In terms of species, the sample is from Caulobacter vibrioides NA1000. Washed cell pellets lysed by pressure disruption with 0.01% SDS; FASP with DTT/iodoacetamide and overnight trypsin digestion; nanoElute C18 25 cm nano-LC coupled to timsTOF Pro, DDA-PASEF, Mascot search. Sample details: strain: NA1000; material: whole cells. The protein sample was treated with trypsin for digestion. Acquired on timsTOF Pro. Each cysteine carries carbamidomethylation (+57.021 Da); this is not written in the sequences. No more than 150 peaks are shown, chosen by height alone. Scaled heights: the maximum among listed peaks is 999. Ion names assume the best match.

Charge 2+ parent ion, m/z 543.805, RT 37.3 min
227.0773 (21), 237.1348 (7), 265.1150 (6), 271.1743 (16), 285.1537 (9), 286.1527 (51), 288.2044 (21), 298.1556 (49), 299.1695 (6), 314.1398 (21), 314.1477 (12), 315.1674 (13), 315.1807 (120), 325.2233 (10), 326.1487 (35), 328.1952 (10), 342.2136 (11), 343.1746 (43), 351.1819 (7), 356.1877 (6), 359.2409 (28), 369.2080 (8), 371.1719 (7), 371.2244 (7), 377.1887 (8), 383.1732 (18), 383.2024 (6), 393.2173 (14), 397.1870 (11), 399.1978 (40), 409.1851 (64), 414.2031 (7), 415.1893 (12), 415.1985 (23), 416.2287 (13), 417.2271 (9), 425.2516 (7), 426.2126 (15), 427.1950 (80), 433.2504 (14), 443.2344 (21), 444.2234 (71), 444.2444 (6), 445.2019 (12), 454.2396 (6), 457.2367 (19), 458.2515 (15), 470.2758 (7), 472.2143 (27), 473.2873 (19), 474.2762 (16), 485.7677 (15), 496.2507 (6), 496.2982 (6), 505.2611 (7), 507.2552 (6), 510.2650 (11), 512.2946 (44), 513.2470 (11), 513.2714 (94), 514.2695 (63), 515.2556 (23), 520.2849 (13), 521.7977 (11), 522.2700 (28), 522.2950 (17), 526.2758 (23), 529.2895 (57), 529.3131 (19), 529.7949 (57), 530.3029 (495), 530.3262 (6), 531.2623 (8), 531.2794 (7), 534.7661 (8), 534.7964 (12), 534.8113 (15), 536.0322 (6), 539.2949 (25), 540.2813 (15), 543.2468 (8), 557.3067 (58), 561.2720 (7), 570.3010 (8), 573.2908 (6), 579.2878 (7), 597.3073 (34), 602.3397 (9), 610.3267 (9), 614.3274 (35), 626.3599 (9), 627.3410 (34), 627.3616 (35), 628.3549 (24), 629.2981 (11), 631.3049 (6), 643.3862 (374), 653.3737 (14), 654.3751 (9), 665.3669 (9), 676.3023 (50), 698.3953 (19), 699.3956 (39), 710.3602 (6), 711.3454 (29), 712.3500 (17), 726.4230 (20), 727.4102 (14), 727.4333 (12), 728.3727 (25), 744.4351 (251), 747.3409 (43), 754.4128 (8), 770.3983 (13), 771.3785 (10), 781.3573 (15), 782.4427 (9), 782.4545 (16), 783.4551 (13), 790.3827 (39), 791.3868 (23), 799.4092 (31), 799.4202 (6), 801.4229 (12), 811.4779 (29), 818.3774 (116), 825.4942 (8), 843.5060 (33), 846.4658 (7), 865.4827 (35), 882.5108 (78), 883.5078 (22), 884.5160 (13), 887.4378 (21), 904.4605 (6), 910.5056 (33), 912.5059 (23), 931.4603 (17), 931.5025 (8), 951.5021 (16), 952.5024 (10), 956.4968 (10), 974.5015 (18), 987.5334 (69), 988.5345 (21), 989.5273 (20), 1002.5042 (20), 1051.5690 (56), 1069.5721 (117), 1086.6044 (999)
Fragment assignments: no ion series assigned
Best match: unidentified